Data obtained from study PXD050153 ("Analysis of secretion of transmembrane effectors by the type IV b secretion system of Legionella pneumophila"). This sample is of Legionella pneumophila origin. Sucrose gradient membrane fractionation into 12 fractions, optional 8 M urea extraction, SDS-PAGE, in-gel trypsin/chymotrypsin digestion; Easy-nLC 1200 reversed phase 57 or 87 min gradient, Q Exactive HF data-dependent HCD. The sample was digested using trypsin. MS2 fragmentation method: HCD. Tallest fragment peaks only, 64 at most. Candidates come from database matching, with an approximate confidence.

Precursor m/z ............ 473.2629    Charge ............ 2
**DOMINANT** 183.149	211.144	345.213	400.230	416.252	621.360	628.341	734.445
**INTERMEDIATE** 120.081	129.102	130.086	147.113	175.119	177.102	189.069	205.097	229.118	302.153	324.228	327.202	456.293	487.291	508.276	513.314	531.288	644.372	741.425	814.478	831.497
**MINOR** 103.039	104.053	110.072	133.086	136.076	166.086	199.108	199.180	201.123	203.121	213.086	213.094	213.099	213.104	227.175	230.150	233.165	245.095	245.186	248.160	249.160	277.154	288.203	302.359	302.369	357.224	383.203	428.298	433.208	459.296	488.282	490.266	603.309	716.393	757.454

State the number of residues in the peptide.
Residues: 8.

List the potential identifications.
GFIDIPQR (95%)

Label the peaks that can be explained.
175.119 is y1, 400.230 is y3, 513.314 is y4, 628.341 is y5, 741.425 is y6, 205.097 is b2, 433.208 is b4, 383.203 is y3-NH3, 177.102 is a2, 120.081 is Imm-F

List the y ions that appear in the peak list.
y1, y3, y4, y5 and y6.

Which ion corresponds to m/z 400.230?
The peak at m/z 400.230 belongs to y3, i.e. the last 3 residues (PQR), charge 1+.

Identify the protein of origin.
ABC transporter permease (ybhS, A0A129B9S6), residues 97 to 104; number of other genes with the same peptide: 3.

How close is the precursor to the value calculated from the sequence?
Theory gives m/z 473.2613; the error is then +3.5 ppm.